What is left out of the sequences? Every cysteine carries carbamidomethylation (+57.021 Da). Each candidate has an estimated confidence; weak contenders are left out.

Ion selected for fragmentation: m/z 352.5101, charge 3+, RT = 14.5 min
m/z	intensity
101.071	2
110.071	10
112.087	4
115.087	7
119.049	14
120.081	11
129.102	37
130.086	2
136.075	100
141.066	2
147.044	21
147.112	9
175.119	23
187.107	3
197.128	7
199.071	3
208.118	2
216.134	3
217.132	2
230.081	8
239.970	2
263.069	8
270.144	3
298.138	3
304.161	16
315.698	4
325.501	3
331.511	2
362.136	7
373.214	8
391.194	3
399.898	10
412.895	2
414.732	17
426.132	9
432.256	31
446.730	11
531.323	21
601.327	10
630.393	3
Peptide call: YM(ox)DVVKER
Probability correct: 99%
Next best: none found
Precursor mass error: -3.1 ppm
Share of listed intensity explained: 59%
Backbone bonds with an ion: 7 of 7
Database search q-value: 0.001
Source protein: ATP-dependent RNA helicase DDX24 (DDX24, Q9GZR7)
Residues: 721-728
Taxon: Homo sapiens
Peaks accounted for:
ion	m/z
immonium R-NH3	112.087
immonium Y	136.075
y1	175.119
y3-NH3²⁺	208.118
M(ox)D internal	263.069
y2	304.161
y5²⁺	315.698
b3-CH4SO	362.136
y6²⁺	373.214
y7-CH4SO²⁺	414.732
b3	426.132
y3	432.256
y7²⁺	446.730
y4	531.323
y5	630.393

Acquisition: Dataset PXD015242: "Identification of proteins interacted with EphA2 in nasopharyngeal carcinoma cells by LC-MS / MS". This sample is of Homo sapiens origin. Conditions of this sample: strain: 5-8F nasopharyngeal carcinoma cell line; material: cell lysate; health: nasopharyngeal carcinoma; extract: anti-EphA2 co-immunoprecipitate, SDS-PAGE in-gel tryptic digest. Proteins were subjected to digestion with trypsin. Precursors were fragmented using HCD; instrument: Q Exactive.